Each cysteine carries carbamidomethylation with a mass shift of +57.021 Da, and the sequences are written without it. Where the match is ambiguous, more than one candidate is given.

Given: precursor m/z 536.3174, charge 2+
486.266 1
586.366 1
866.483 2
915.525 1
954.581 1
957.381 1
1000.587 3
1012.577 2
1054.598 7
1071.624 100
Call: RLTDRLQVA
Confidence in the match: 0.90
Modified residues: none; Molecular formula: C45H82N16O14; Calculated mass: 1070.6196 Da; Error: +0.6 ppm; Share of listed intensity explained: 88%; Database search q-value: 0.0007; From protein: Serine/threonine-protein kinase pim-2 (PIM2, Q9P1W9); Protein positions: 51-59; Measured neutral mass: 1070.620 Da; Order not shown by the fragments: L2-D4, R5-A9
Fragment matches:
- y(5), 586.366
- y(8), 915.525
- b(4), 486.266
- b(7)-NH3, 866.483
- precursor, 1071.624

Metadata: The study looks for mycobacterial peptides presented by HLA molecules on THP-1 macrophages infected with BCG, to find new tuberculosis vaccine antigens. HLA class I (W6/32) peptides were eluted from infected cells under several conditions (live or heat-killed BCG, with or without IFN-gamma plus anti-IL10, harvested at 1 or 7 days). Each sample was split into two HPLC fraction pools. The sample: organism: Homo sapiens infected with Mycobacterium bovis BCG; strain: THP-1; material: macrophage-like cells (PMA-differentiated); treatment: infection with BCG-GFP; extract: HLA class I-bound peptides (W6/32 immunoprecipitation); fraction: pooled even HPLC fractions. Digestion protocol: none (no protease). MS used: Orbitrap Fusion Lumos.